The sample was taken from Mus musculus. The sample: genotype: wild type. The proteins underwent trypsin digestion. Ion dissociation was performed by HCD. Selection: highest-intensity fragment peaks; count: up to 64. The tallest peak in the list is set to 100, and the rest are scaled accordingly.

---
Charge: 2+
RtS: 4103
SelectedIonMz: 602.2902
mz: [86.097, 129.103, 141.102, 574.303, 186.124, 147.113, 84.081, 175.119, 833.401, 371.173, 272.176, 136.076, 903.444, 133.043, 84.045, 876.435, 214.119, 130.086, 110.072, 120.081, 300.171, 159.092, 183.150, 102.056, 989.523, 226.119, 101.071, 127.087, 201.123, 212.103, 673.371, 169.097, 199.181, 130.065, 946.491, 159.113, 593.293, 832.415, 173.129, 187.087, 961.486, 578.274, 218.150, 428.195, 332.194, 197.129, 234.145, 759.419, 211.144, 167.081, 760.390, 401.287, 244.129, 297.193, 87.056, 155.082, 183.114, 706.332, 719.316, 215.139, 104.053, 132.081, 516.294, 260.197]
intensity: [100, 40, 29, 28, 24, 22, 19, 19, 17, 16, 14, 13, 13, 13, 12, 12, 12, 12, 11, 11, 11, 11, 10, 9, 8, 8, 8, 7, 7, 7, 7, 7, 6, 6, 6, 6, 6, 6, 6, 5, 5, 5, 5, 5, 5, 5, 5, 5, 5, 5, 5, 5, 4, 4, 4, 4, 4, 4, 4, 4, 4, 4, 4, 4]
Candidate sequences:
1) C[Carbamidomethyl]PIC[Carbamidomethyl]VPC[Carbamidomethyl]GLK | 99%
Mods: carbamidomethylation on C1, carbamidomethylation on C4 and carbamidomethylation on C7; Molecular formula: C50H86N14O14S3; Share of listed intensity explained: 42%; From protein: Exportin-5 (Xpo5, Q924C1); Location: 44-53; Organism: Mus musculus; Neutral mass: 1202.566 Da
Assignments:
* 84.081 = imm K-NH3
* 86.097 = imm L/I
* 129.103 = y1-H2O
* 130.086 = y1-NH3
* 133.043 = a1
* 147.113 = y1
* 260.197 = y2
* 371.173 = b3
* 428.195 = internal PC[Carbamidomethyl]GL
* 574.303 = y5
* 673.371 = y6
* 833.401 = y7
* 946.491 = y8